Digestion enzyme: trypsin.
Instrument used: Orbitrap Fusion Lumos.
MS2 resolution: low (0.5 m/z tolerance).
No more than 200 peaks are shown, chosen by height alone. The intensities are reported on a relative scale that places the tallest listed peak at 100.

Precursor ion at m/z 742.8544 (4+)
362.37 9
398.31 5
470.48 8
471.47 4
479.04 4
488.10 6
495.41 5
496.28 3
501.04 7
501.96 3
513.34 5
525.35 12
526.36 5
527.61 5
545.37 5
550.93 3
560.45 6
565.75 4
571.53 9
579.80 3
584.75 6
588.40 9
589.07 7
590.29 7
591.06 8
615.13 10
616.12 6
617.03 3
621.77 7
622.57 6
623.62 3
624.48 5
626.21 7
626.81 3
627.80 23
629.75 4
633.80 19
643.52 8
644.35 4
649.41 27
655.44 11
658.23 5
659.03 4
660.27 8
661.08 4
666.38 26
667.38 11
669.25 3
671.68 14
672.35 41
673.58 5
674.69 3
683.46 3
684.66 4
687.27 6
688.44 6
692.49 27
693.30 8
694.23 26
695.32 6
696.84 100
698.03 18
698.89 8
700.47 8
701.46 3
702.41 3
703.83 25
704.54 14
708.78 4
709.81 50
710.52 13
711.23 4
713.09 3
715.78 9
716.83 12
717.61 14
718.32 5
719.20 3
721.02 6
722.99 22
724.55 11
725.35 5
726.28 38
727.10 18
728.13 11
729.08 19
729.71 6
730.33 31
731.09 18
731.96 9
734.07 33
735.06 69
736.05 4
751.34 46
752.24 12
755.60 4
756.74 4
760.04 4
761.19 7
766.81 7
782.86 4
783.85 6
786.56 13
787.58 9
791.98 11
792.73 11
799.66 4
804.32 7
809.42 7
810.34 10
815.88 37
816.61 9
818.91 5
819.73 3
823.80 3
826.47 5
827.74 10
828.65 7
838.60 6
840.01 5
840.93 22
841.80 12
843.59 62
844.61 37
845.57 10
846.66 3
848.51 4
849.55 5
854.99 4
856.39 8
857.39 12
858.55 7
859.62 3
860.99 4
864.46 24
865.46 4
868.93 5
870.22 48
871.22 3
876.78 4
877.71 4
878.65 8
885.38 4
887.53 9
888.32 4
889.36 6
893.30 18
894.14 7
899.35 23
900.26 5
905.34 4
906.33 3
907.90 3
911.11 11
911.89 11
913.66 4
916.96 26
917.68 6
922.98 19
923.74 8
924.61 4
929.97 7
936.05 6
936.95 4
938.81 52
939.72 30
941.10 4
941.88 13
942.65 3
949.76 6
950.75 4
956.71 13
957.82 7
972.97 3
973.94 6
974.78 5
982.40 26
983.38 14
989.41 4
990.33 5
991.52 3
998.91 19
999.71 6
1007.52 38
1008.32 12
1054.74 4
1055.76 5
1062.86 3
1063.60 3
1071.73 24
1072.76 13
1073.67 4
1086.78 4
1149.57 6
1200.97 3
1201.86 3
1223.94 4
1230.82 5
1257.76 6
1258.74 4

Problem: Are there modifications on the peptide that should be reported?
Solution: No, none to report.

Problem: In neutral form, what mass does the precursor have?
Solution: 2967.388 Da, where the mass equals 4 times (m/z − 1.00728).

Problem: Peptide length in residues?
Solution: 29 residues.

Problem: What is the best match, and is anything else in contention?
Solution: APHTAVHIFGGSPNNPNGEDLGNFYSAGK
Probability correct: 99%

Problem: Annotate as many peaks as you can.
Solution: 362.37 is y4; 525.35 is y5; 526.36 is y5 iso1; 588.40 is b12^2; 655.44 is y6-17; 672.35 is y6; 694.23 is b14^2; 709.81 is b21^3; 735.06 is y14^2; 751.34 is b15^2; 786.56 is y7; 791.98 is y15^2; 815.88 is b24^3; 827.74 is b8; 828.65 is b8 iso1; 843.59 is y8; 844.61 is y8 iso1; 870.22 is b25^3; 956.71 is y9 or b9-18; 1071.73 is y10 or y21^2; 1257.76 is y12; 1258.74 is y12 iso1

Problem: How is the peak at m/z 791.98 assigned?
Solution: The ion at m/z 791.98 is y15^2, corresponding to the last 15 residues (NPNGEDLGNFYSAGK), charge 2+.

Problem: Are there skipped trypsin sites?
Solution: No, none.

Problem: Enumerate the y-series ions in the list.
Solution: y4, y5, y6, y7, y8, y12, y14 and y15.

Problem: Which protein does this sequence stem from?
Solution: Tyrosinase copper-binding domain-containing protein (SELMODRAFT_178277, D8SB51), residues 335 to 363; it is shared, with other genes numbering 1.